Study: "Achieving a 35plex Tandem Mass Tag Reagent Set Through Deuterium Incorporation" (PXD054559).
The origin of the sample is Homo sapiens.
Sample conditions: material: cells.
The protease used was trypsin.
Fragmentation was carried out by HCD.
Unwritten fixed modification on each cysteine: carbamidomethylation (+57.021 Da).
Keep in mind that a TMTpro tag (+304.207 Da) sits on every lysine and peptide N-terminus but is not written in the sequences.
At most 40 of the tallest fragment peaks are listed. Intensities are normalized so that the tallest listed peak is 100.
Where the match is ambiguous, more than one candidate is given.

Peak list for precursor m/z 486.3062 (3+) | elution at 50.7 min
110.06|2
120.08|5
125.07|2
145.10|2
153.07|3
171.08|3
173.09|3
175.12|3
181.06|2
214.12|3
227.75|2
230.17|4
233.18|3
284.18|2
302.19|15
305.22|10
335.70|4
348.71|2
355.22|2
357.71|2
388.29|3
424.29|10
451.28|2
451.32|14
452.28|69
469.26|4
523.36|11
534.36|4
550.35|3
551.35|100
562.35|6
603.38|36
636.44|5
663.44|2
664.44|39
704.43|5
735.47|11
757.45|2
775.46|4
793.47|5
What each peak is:
ion	m/z
y1 +K	451.32
y2 +T(-18.01)	534.36
y5 +ATS	793.47
b1 +F	452.28
b2 +V	551.35
b3 +I	664.44
b4 +A	735.47
y3-H2O	603.38
y3-H2O 2+	302.19
y4-H2O	704.43
y5-H2O	775.46
a1	424.29
a2	523.36
a3	636.44
internal-AT-CO	145.10
internal-ST(-18.01)-H2O	153.07
internal-ST(-18.01)	171.08
internal-AT	173.09
Imm-F	120.08
intact tag	305.22
Sequence: FVIATST(-18.01)K
Confidence: 65%
Runners-up: FVIATS(-18.01)TK (confidence 10%); FVIAT(-18.01)STK (confidence 10%)
Too few site-determining ions to place the modification firmly.
Neutral mass: 1455.897 Da